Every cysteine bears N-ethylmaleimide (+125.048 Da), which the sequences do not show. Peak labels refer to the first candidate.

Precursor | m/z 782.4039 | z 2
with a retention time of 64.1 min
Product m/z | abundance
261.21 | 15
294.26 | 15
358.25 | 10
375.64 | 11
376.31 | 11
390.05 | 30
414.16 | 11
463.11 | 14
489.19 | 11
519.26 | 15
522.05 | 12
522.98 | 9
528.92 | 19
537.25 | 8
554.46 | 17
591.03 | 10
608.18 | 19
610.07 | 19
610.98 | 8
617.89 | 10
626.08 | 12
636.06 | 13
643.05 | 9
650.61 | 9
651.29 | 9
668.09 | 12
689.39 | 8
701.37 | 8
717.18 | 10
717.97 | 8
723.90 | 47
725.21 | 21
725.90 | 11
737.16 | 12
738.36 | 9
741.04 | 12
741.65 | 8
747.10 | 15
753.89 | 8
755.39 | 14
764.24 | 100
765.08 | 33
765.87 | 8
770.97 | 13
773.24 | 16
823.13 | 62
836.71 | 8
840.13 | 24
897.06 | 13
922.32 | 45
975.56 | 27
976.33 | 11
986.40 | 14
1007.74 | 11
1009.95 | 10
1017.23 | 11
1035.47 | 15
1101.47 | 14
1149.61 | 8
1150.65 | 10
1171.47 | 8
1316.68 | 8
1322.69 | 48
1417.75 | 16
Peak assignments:
823.13	y7
1322.69	y12
723.90	y6
922.32	y8
840.13	b8
610.07	y5
528.92	b5
773.24	parent-H2O++
1035.47	y9
463.11	y4
1101.47	b10
741.04	b7
725.90	y13++
414.16	b4
1150.65	y10
610.98	y5 13C
1316.68	b12
1171.47	b11-NH3
Putative peptide: LQGDDLVVNFSQTK
How sure: firm, 99%
Modified residues: none
Matched intensity: 37%
Backbone bonds with an ion: 10 of 13
Observed mass: 1562.793 Da
Order not shown by the fragments: G3-D4, S11-Q12, T13-K14

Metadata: The digesting enzyme was trypsin. Precursors were fragmented using CID; instrument: Orbitrap Fusion Lumos. Fragments were measured at unit resolution, so match them within 0.5 m/z.